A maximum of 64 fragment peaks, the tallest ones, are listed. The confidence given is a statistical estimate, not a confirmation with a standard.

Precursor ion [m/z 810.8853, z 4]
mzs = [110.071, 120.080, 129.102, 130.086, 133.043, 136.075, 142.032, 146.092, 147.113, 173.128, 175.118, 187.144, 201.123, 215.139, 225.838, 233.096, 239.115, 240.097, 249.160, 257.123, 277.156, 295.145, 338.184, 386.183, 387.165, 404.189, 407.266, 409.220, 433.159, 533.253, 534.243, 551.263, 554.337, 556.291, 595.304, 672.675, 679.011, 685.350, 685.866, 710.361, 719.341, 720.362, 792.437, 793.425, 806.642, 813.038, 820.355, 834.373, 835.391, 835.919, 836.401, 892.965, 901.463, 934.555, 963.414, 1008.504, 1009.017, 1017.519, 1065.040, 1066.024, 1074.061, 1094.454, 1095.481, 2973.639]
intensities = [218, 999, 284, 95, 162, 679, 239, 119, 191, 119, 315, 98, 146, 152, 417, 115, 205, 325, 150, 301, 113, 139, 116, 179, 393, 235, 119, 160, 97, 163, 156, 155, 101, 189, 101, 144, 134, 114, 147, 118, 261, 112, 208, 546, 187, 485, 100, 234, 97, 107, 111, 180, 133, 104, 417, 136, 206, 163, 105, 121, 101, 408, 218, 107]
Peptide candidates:
#1 ATNH[+57.0215]KVLLFC[+57.0215]QMTSLMTIMEDYFAYR (15%)
#2 ATNHK[+57.0215]VLLFC[+57.0215]QMTSLMTIMEDYFAYR (15%)
#3 [+57.0215]-ATNHKVLLFC[+57.0215]QMTSLMTIMEDYFAYR (5%)
Too few site-determining ions to place the modification firmly.
Ion assignments for the leading candidate:
175.118,y1
338.184,y2
409.220,y3
556.291,y4
719.341,y5
834.373,y6
963.414,y7
1094.454,y8
934.555,b8
685.350,b11++
901.463,b15++
1017.519,b17++
1074.061,b18++
835.919,b14-H2O++
836.401,b14-NH3++
1008.504,b17-H2O++
1065.040,b18-H2O++
806.642,p-NH3++++
110.071,imm H
120.080,imm F
133.043,imm C(cam)
136.075,imm Y

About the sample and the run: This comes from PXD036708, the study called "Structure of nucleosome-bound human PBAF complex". Species of origin: Homo sapiens. The sample: strain: Expi293F; material: purified recombinant PBAF complex bound to acetylated nucleosome; treatment: DSS cross-linking with ADP-BeF3. Digestion: trypsin. These are HCD spectra acquired on Q Exactive.